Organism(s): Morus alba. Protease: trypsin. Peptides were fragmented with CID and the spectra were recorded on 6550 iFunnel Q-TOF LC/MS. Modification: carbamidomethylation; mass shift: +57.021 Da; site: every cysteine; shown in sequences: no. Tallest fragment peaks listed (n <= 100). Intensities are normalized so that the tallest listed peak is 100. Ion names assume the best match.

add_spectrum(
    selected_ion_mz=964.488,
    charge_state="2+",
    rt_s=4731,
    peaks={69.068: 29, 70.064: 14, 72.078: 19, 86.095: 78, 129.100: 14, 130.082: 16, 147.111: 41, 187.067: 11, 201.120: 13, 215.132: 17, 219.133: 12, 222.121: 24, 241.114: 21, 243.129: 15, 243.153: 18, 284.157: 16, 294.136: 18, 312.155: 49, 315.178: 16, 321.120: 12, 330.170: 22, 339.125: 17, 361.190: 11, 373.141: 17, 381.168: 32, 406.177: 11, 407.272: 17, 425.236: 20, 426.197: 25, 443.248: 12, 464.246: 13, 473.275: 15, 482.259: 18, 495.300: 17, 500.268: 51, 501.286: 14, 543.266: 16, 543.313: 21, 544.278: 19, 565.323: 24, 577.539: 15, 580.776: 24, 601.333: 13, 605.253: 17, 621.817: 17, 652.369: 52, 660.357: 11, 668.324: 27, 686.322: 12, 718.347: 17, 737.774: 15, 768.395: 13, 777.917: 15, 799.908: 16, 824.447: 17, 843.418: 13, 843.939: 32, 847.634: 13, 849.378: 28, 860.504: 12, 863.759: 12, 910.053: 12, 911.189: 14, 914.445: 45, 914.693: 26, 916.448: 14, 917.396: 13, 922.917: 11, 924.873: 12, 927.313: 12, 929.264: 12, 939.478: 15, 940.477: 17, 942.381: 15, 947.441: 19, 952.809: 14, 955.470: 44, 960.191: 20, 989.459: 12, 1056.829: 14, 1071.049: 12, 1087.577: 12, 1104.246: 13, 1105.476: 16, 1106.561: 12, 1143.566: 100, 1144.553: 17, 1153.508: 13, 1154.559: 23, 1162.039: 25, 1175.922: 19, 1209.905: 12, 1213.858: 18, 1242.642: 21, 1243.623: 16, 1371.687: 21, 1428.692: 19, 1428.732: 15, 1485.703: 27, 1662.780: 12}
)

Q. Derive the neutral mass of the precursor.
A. With 1.00728 as the proton mass, (m/z − 1.00728) × 2 = 1926.961 Da.

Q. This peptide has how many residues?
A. Number of residues: 19.

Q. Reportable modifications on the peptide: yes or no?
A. No, nothing to report.

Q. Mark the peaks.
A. 147.111 (y1) | 407.272 (y3) | 652.369 (y6) | 824.447 (y8) | 939.478 (y9) | 1143.566 (y11) | 1242.642 (y12) | 621.817 (y12(2+)) | 1371.687 (y13) | 1428.692 (y14) | 1485.703 (y15) | 799.908 (y16(2+)) | 843.418 (y17(2+)) | 330.170 (b3) | 443.248 (b4) | 500.268 (b5) | 312.155 (b3-18) | 425.236 (b4-18) | 482.259 (b5-18) | 668.324 (b7-18) | 955.470 (precursor-18(2+)) | 72.078 (Imm-V) | 86.095 (Imm-L/I) | 940.477 (y9 M+1)

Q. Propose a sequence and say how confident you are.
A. ELSLGGEVGFDTASASFIK 99%

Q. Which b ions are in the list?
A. b3, b4 and b5.